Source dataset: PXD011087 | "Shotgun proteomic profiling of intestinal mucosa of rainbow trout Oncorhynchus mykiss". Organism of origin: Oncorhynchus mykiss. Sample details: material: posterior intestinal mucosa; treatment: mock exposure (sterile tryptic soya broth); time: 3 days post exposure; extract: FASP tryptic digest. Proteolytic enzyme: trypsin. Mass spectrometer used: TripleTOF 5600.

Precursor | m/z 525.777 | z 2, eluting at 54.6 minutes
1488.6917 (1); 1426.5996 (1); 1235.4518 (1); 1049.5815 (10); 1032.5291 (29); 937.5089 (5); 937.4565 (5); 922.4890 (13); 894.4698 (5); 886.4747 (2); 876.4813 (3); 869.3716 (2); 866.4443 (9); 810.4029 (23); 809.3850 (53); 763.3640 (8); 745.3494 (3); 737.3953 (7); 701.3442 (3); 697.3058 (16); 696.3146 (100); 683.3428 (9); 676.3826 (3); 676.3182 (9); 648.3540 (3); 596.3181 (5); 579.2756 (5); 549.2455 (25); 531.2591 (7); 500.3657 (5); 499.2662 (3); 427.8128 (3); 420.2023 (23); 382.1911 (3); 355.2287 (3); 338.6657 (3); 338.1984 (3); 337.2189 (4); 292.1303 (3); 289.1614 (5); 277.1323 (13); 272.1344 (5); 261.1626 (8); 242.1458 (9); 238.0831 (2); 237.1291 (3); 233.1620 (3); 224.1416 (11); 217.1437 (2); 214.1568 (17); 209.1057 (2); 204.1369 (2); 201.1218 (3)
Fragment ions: 289.1614 is y2 +NR | 420.2023 is y3 +M | 549.2455 is y4 +E | 696.3146 is y5 +F | 809.3850 is y6 +I | 922.4890 is y7 +L | 242.1458 is b2 +QL | 355.2287 is b3 +I | 272.1344 is y2-NH3 | 224.1416 is b2-H2O | 337.2189 is b3-H2O | 745.3494 is b6-NH3 | 214.1568 is a2
Matches:
1) QLIFEMNR - 0.99
Monoisotopic mass: 1049.5328 Da
Explained intensity: 54%
Bond coverage: 6 of 7
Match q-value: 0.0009
Neutral mass: 1049.539 Da